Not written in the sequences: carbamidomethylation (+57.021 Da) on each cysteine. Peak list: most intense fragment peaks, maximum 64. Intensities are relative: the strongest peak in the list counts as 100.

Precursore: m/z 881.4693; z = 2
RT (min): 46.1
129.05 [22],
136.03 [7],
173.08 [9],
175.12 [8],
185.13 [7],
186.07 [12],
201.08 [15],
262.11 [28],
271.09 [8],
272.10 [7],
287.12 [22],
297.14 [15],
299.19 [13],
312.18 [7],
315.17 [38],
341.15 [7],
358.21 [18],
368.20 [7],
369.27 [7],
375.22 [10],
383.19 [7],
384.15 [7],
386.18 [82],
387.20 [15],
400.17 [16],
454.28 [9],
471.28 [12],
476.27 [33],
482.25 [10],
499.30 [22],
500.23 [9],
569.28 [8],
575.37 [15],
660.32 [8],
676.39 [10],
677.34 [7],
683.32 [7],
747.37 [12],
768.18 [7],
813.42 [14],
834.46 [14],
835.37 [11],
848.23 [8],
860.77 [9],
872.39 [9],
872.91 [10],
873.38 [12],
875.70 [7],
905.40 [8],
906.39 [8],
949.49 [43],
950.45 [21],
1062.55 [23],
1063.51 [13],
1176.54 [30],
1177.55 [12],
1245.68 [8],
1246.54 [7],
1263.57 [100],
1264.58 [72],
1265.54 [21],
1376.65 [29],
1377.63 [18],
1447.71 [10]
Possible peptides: {"VTNAISNIDSATVTLKD": 0.99}
Modifications: none
Elemental formula: C74H128N20O29
Matched intensity: 76%
Bond coverage: 14 of 16
Order not fixed by the main ion series: V1-T2, K16-D17
Fragment matches: 173.08: a2 | 201.08: b2 | 262.11: y2 | 287.12: a3 | 297.14: b3-H2O | 315.17: b3 | 358.21: a4 or y3-NH3 | 368.20: b4-H2O | 369.27: b4-NH3 | 375.22: y3 | 386.18: b4 | 387.20: b4 M+1 | 471.28: a5 | 476.27: y4 | 482.25: b5-NH3 | 499.30: b5 | 500.23: b5 M+1 | 569.28: b6-NH3 | 575.37: y5 | 676.39: y6 | 683.32: b7-NH3 | 747.37: y7 | 813.42: b8 | 834.46: y8 | 872.39: precursor-H2O 2+ | 949.49: y9 | 950.45: y9 M+1 | 1062.55: y10 | 1063.51: y10 M+1 | 1176.54: y11 | 1177.55: y11 M+1 | 1245.68: y12-H2O | 1263.57: y12 | 1264.58: y12 M+1 | 1376.65: y13 | 1377.63: y13 M+1 | 1447.71: y14

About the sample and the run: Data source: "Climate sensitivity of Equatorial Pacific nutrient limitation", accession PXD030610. The sample: organism: marine plankton community; material: filtered near-surface seawater particles. The digestion used trypsin. These are HCD spectra acquired on Orbitrap Fusion. Fragment m/z values are accurate only to about 0.5.